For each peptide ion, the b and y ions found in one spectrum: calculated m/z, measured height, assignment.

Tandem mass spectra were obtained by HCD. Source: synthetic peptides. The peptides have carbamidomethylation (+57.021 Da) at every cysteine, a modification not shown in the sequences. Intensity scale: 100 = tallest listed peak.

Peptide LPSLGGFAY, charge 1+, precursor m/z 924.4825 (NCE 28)
(182.081,2.0) <y1>
(211.144,7.0) <b2>
(253.118,3.0) <y2>
(298.176,19.0) <b3>
(400.187,2.0) <y3>
(411.260,15.0) <b4>
(468.282,11.0) <b5>
(514.230,1.0) <y5>
(525.303,10.0) <b6>
(627.314,6.0) <y6>
(672.372,37.0) <b7>
(714.346,5.0) <y7>
(743.409,51.0) <b8>
(811.398,100.0) <y8>

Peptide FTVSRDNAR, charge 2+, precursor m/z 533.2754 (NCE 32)
(175.119,67.0) <y1>
(246.156,8.0) <y2>
(249.123,50.0) <b2>
(316.167,3.0) <y5++>
(348.192,2.0) <b3>
(359.683,4.0) <y6++>
(360.199,100.0) <y3>
(409.217,10.0) <y7++>
(410.701,2.0) <b7++>
(435.224,2.0) <b4>
(459.741,10.0) <y8++>
(475.226,25.0) <y4>
(591.325,9.0) <b5>
(706.352,72.0) <b6>
(718.359,4.0) <y6>
(817.427,3.0) <y7>
(820.395,9.0) <b7>
(891.432,26.0) <b8>

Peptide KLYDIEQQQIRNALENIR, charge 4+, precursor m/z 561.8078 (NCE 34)
(175.119,92.1) <y1>
(242.186,11.1) <b2>
(288.203,34.9) <y2>
(402.246,38.1) <y3>
(405.250,19.1) <b3>
(493.281,25.4) <y8++>
(520.277,47.6) <b4>
(531.289,85.7) <y4>
(549.823,54.0) <y9++>
(613.852,100.0) <y10++>
(633.361,49.2) <b5>
(644.373,20.6) <y5>
(677.881,90.5) <y11++>
(708.386,27.0) <b11++>
(715.410,9.5) <y6>
(741.910,60.3) <y12++>
(762.403,23.8) <b6>
(765.407,27.0) <b12++>
(800.926,17.5) <b13++>
(806.432,14.3) <y13++>
(890.462,11.1) <b7>

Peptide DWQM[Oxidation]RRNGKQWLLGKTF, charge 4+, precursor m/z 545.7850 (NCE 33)
(166.086,100.0) <y1>
(267.134,18.0) <y2>
(283.171,8.0) <y5++>
(302.114,3.0) <b2>
(395.229,8.0) <y3>
(439.547,5.0) <b10+++>
(452.250,28.0) <y4>
(501.574,17.0) <b11+++>
(539.269,14.0) <b12+++>
(565.334,42.0) <y5>
(576.963,3.0) <b13+++>
(594.788,16.0) <b9++>
(638.669,12.0) <b15+++>
(646.362,2.0) <y11++>
(658.817,14.0) <b10++>
(672.351,7.0) <b16+++>
(751.857,8.0) <b11++>
(808.399,6.0) <b12++>
(864.941,3.0) <b13++>
(893.452,3.0) <b14++>

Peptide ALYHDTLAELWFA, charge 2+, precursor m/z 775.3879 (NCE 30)
(185.128,2.0) <b2>
(237.123,64.0) <y2>
(351.166,13.0) <b6++>
(423.203,8.0) <y3>
(443.227,3.0) <b8++>
(485.251,7.0) <b4>
(507.748,14.0) <b9++>
(564.290,4.0) <b10++>
(600.278,7.0) <b5>
(657.330,11.0) <b11++>
(701.325,18.0) <b6>
(730.864,2.0) <b12++>
(814.409,21.0) <b7>
(885.446,31.0) <b8>
(1014.489,100.0) <b9>
(1127.573,96.0) <b10>
(1313.652,13.0) <b11>

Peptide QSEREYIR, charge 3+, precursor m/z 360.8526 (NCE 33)
(175.119,100.0) <y1>
(288.203,64.8) <y2>
(368.709,44.6) <y5++>
(397.177,8.1) <b6++>
(433.230,35.1) <y6++>
(451.266,55.4) <y3>
(453.719,6.8) <b7++>
(476.746,86.5) <y7++>
(580.309,35.1) <y4>

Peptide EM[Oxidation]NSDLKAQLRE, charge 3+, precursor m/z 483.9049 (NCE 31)
(148.060,2.0) <y1>
(277.085,6.0) <b2>
(304.162,6.0) <y2>
(308.674,2.0) <y5++>
(372.722,30.0) <y6++>
(417.246,19.0) <y3>
(429.264,58.0) <y7++>
(486.777,26.0) <y8++>
(530.293,41.0) <y9++>
(545.304,25.0) <y4>
(587.315,100.0) <y10++>
(593.187,3.0) <b5>
(616.341,77.0) <y5>
(660.832,6.0) <y11++>
(744.436,14.0) <y6>
(857.520,4.0) <y7>
(972.547,2.0) <y8>

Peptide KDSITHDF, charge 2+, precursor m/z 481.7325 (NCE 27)
(166.086,15.0) <y1>
(244.129,13.0) <b2>
(281.113,31.0) <y2>
(331.161,1.0) <b3>
(341.680,16.0) <b6++>
(399.193,100.0) <b7++>
(418.172,30.0) <y3>
(444.245,4.0) <b4>
(519.220,26.0) <y4>
(545.293,9.0) <b5>
(632.304,6.0) <y5>
(682.352,27.0) <b6>
(719.336,42.0) <y6>
(797.379,7.0) <b7>
(834.363,90.0) <y7>